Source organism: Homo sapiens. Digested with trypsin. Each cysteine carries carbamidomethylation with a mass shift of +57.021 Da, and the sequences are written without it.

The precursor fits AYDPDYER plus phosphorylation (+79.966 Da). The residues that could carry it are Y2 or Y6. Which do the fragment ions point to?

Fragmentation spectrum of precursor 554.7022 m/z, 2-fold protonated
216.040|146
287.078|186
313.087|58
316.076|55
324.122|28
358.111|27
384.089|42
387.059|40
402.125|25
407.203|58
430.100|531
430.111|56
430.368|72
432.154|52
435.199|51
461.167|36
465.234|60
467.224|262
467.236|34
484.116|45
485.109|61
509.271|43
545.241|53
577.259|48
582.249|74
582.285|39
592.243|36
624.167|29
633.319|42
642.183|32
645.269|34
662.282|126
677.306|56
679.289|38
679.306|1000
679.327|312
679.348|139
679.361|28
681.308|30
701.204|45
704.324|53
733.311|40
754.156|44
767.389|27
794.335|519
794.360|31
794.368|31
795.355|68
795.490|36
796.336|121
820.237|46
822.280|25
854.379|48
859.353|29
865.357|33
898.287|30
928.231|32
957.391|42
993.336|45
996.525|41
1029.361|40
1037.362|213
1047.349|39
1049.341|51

Site: Y2. Peptide: AY[+79.9663]DPDYER. Placement on Y2 fits b3 at 430.100, y5 at 679.306 and y6 at 794.335; placement on Y6 does not.

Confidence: 0.99
Assignments: y3 (467.22); y4 (582.25); y5 (679.31); y6 (794.34); y7 (1037.36); b3 (430.10); b5 (642.18); y5-NH3 (662.28); b5-H2O (624.17); a2 (287.08); imm(Y(ph)) (216.04)